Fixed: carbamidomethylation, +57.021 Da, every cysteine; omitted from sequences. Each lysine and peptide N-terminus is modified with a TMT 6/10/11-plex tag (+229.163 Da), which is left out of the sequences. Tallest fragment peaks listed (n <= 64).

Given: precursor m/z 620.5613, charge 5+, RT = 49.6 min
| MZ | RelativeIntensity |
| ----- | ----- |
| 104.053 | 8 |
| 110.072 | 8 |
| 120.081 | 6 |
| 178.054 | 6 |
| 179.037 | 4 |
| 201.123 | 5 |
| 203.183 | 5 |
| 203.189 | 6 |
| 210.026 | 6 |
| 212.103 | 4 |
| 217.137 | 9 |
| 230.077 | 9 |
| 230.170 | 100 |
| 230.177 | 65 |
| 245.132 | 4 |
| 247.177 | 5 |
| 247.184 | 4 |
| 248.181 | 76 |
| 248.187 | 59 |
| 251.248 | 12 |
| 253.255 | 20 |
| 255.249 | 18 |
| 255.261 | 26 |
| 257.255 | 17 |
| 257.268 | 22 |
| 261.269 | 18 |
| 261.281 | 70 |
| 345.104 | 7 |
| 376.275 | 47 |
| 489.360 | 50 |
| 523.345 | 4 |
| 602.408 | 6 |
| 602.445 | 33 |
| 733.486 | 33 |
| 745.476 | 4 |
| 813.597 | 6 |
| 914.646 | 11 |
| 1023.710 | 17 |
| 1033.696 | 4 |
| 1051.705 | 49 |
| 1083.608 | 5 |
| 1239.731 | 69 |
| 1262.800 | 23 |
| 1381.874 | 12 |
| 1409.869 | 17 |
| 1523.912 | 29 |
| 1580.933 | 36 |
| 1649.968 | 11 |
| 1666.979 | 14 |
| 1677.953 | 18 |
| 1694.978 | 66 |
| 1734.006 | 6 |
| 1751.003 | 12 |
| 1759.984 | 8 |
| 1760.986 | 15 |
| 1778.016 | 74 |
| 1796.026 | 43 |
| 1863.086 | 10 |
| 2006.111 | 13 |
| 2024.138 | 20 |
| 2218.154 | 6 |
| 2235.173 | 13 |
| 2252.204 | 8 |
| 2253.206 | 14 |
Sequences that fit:
1) KIITHPNFNGNTLDNDIMLIK [0.99]
Matched intensity: 56%
Backbone bonds with an ion: 15 of 20
Neutral mass: 3097.770 Da
Termini: one end was not made by the enzyme
Order taken from the database: K1-I3, P6-N7, L13-D14, N15-D16
Ions assigned:
mz,ion
104.053,immonium M
110.072,immonium H
120.081,immonium F
212.103,int. PN
217.137,int. IM-CO
230.077,int. DN
230.170,tag ion
245.132,int. IM
345.104,int. DND
376.275,y1
489.360,y2
602.445,y3
733.486,y4
813.597,b3
914.646,b4
1023.710,a5
1033.696,b5-H2O
1051.705,b5
1262.800,b7
1381.874,a8
1409.869,b8
1523.912,b9
1580.933,b10
1666.979,a11
1677.953,b11-NH3
1694.978,b11
1778.016,b12-H2O
1796.026,b12
2006.111,b14-H2O
2024.138,b14
2253.206,b16

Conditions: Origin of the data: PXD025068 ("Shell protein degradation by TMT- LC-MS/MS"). Organism(s): Spondylus gaederopus. Conditions of this sample: material: shell powder; extract: intracrystalline proteins, acid-soluble and acid-insoluble matrix combined; treatment: artificial ageing by heating at 110 °C; tmt channels: heating times 0, 1, 2, 4, 8, 16, 24, 48, 96, 240 h plus blank. Cleavage enzyme: trypsin. MS used: Q Exactive HF.